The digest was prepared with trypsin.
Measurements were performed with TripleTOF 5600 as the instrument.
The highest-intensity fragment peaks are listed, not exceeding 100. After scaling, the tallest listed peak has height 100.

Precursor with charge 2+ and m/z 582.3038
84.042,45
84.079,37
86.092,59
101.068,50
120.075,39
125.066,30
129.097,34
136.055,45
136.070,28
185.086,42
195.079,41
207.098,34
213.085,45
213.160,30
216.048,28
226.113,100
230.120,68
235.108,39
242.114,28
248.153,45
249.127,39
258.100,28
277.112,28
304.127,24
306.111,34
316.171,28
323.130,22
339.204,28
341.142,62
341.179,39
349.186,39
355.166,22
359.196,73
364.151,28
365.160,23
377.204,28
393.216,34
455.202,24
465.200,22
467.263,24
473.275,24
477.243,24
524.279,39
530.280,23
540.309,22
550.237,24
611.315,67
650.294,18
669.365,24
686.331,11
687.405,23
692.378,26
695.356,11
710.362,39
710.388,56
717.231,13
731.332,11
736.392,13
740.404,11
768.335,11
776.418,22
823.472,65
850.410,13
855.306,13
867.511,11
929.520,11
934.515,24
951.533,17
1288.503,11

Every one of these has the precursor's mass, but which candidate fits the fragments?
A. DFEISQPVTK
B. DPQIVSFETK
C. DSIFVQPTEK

B, peptide DPQIVSFETK.

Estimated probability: 99%
Annotated peaks:
195.079: b2-H2O
213.085: b2
323.130: b3-H2O
339.204: int(PQI)
341.142: b3
359.196: y3-H2O
364.151: int(SFE)
377.204: y3
465.200: int(SFET)
467.263: y8-H2O 2+
524.279: y4
611.315: y5
692.378: y6-H2O
710.362: y6
823.472: y7
951.533: y8